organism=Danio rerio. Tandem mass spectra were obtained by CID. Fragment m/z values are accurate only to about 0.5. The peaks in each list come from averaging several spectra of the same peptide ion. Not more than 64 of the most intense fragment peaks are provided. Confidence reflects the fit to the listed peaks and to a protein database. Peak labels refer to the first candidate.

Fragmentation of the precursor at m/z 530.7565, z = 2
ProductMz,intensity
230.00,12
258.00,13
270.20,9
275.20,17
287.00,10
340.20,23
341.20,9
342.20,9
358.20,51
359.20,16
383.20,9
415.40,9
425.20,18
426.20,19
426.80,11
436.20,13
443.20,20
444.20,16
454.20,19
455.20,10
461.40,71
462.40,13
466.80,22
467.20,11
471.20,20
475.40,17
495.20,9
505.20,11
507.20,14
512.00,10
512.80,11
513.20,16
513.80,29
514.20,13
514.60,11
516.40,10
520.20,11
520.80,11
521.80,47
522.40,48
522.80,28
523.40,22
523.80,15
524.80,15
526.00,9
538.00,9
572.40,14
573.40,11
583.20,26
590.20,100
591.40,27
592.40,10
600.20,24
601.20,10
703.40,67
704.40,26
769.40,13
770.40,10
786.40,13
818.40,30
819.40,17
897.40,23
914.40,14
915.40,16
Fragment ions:
mz,ion
275.20,y_2 +QK
461.40,y_3 +W
590.20,y_4 +E
703.40,y_5 +L
818.40,y_6 +D
495.20,y_8(2+) +GN
358.20,b_4
471.20,b_5 +L
600.20,b_6 +E
786.40,b_7 +W
914.40,b_8 +Q
915.40,y_7-17
454.20,b_5-17
583.20,b_6-17
897.40,b_8-17
443.20,y_3-18 or a_5
521.80,precursor-18(2+)
359.20,b_4 13C
462.40,y_3 13C
601.20,b_6 13C
704.40,y_5 13C
819.40,y_6 13C
Call: AGNDLEWQK 99%
Modifications: none
Cleavages seen: 7 of 8
Order taken from the database: G2-N3